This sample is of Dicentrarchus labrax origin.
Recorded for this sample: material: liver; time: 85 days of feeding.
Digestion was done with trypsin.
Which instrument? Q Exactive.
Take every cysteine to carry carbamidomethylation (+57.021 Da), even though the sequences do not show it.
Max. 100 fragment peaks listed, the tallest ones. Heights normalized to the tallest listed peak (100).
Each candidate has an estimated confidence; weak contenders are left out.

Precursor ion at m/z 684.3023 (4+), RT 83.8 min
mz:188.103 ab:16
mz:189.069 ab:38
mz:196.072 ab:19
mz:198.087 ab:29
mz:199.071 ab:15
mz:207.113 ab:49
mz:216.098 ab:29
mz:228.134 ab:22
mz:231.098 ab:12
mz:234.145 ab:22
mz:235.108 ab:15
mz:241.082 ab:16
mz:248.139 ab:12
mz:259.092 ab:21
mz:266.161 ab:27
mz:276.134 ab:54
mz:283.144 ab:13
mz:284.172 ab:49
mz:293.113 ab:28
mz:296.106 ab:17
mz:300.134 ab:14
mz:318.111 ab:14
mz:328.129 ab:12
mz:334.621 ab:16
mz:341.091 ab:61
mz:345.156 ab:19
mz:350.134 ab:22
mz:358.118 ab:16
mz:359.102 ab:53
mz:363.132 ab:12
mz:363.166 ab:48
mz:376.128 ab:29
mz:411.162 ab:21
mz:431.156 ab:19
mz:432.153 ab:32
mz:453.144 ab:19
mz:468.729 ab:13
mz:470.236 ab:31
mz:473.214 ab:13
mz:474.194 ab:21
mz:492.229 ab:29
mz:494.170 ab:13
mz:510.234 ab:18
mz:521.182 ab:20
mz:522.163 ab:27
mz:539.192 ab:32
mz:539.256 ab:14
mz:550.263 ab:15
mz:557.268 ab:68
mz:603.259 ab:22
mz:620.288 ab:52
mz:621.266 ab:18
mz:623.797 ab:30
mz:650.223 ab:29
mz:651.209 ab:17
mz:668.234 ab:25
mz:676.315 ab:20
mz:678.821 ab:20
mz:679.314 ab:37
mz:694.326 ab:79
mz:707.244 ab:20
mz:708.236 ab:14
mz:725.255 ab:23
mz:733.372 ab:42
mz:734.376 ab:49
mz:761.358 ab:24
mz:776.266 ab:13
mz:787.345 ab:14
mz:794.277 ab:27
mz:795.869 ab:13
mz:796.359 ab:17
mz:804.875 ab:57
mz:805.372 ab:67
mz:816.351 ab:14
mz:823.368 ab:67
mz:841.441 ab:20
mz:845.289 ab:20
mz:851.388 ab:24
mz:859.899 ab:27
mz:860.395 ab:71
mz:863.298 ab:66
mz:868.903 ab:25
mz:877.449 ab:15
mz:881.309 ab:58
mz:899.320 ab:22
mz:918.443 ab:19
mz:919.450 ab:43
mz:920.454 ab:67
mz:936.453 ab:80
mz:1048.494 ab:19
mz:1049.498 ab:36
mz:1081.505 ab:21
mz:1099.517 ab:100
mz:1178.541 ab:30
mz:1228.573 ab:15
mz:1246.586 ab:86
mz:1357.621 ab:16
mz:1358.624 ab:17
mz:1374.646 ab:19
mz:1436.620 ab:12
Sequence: QSCYEGSSVQSFQFYLEHSGEHK 0.99
Molecular formula: C119H168N32O41S | Calculated monoisotopic mass: 2733.1765 Da | Mass error: +1.3 ppm | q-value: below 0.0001 | Neutral mass: 2733.180 Da | Order not fixed by the main ion series: Q1-S2, H22-K23
Peak annotations: 284.17 [y2] | 207.11 [y3^2] | 470.24 [y4] | 557.27 [y5] | 694.33 [y6] | 823.37 [y7] | 936.45 [y8] | 468.73 [y8^2] | 1099.52 [y9] | 550.26 [y9^2] | 1246.59 [y10] | 623.80 [y10^2] | 1374.65 [y11] | 761.36 [y12^2] | 804.88 [y13^2] | 868.90 [y14^2] | 918.44 [y15^2] | 216.10 [b2] | 376.13 [b3] | 539.19 [b4] | 668.23 [b5] | 725.26 [b6] | 899.32 [b8] | 266.16 [y2-H2O] | 539.26 [y5-H2O] | 676.32 [y6-H2O] | 1081.51 [y9-H2O] | 1228.57 [y10-H2O] | 1357.62 [y11-NH3] | 678.82 [y11-H2O^2] | 679.31 [y11-NH3^2] | 795.87 [y13-H2O^2] | 796.36 [y13-NH3^2] | 859.90 [y14-H2O^2] | 860.40 [y14-NH3^2] | 198.09 [b2-H2O] | 199.07 [b2-NH3] | 358.12 [b3-H2O] | 359.10 [b3-NH3] | 521.18 [b4-H2O] | 522.16 [b4-NH3] | 650.22 [b5-H2O] | 651.21 [b5-NH3] | 707.24 [b6-H2O] | 708.24 [b6-NH3] | 794.28 [b7-H2O] | 881.31 [b8-H2O] | 188.10 [a2] | 228.13 [internal VQ] | 235.11 [internal SF] | 248.14 [internal FQ-CO] | 276.13 [internal FQ] | 293.11 [internal YE] | 345.16 [internal QSF-H2O] | 350.13 [internal YEG] | 363.17 [internal QSF] | 411.16 [internal EHSG] | 453.14 [internal CYE] | 510.23 [internal SFQF] | 805.37 [y13^2 M+1] | 1358.62 [y11-NH3 M+1]